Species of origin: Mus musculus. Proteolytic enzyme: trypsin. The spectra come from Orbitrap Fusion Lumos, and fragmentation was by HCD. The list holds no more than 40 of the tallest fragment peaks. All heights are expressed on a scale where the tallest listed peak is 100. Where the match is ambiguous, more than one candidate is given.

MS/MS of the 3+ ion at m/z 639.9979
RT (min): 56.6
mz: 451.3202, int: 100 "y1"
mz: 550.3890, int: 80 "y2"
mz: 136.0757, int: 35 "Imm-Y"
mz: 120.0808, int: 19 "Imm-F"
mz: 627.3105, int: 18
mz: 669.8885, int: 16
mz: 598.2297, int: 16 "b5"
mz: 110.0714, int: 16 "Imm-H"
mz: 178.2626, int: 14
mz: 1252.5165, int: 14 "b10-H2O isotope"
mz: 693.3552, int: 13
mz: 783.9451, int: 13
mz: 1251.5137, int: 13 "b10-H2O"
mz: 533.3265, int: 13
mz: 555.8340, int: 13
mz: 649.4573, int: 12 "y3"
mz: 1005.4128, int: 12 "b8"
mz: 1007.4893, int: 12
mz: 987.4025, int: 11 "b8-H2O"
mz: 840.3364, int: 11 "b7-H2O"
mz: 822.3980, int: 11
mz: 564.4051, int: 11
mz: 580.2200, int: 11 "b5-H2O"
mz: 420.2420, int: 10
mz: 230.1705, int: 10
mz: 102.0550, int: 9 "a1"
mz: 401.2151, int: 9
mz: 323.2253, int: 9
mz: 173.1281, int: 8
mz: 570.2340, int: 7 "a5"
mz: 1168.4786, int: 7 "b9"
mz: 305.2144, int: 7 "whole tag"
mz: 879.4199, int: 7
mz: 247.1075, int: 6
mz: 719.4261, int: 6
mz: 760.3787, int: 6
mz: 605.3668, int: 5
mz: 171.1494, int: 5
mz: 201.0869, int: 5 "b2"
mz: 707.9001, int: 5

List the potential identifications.
1) EAMEHPYFYTVVK(+304.21): secure, 99%

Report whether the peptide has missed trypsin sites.
None present.

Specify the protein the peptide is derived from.
Casein kinase II subunit alpha (Csnk2a1, Q60737), residues 317 to 329.

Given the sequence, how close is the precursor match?
theoretical_mz=639.9962; error=+2.7 ppm.